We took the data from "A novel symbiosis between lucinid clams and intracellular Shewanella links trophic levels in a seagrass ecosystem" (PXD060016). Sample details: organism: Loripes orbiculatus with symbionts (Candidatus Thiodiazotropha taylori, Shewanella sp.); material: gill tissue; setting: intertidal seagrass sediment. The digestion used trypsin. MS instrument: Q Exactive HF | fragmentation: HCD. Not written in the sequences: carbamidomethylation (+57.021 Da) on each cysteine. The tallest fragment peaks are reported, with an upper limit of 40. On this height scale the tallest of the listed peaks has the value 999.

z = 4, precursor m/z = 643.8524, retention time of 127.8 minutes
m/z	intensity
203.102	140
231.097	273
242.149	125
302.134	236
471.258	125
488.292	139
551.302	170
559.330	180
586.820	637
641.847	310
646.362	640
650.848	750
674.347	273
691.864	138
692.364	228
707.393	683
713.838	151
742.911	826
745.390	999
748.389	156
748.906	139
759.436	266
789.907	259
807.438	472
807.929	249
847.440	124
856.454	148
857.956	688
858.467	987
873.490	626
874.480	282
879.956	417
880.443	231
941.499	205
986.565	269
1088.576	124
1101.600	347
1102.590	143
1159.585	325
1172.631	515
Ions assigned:
  488.292 y4
  559.330 y5
  646.362 y6
  759.436 y7
  873.490 y8
  986.565 y9
  1101.600 y10
  551.302 y10^2
  1172.631 y11
  586.820 y11^2
  650.848 y12^2
  707.393 y13^2
  742.911 y14^2
  807.438 y15^2
  857.956 y16^2
  674.347 b6
  745.390 b7
  858.467 b8
  1088.576 b10
  1159.585 b11
  856.454 y8-NH3
  641.847 y12-H2O^2
  941.499 b9-H2O
  471.258 b9-H2O^2
  691.864 b13-H2O^2
  692.364 b13-NH3^2
  203.102 internal TE-CO
  231.097 internal TE
  242.149 internal LQ
  302.134 internal TEA
Candidate: KVVSMEAITEALQADINLSAANKR
Certainty: confident, 99%
Modified residues: none | Chemical formula: C109H190N32O37S | Calculated monoisotopic mass: 2571.3690 Da | Precursor error: +4.4 ppm | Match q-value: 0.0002